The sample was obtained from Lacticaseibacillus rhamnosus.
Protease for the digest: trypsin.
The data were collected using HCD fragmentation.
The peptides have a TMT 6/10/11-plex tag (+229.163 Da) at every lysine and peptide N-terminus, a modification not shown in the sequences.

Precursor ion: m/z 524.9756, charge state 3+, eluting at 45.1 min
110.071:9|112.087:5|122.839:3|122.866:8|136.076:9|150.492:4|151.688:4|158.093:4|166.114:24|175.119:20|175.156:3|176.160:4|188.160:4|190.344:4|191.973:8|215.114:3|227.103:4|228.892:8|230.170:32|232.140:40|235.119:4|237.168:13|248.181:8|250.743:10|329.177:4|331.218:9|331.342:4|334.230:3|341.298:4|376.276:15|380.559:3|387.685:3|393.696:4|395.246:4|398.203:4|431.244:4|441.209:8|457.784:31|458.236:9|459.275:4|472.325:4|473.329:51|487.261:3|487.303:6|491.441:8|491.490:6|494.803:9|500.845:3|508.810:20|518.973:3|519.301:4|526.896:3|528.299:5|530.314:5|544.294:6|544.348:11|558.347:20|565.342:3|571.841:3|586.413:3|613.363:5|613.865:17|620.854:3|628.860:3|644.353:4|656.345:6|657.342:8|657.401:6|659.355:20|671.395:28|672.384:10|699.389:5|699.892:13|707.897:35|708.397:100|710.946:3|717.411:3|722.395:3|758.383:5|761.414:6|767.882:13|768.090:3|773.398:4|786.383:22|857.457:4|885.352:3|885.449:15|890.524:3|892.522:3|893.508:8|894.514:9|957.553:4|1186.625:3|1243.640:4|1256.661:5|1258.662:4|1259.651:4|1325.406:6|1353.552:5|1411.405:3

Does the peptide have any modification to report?
No.

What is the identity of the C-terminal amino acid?
Arginine, written R.

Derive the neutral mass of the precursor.
Mass (neutral) 1571.905 Da, computed as (m/z − 1.00728) × 3.

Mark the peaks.
175.119: y1 | 232.140: y2 | 458.236: y4 | 457.784: y6^2+ | 571.841: y8^2+ | 628.860: y9^2+ | 431.244: b2 | 659.355: b4 | 508.810: b5^2+ | 558.347: b6^2+ | 671.395: b8^2+ | 158.093: y1-NH3 | 215.114: y2-NH3 | 441.209: y4-NH3 | 518.973: precursor-H2O^3+ | 519.301: precursor-NH3^3+ | 112.087: imm(R-NH3) | 230.170: tag ion

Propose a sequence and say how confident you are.
SNLDKVPEGR [99%]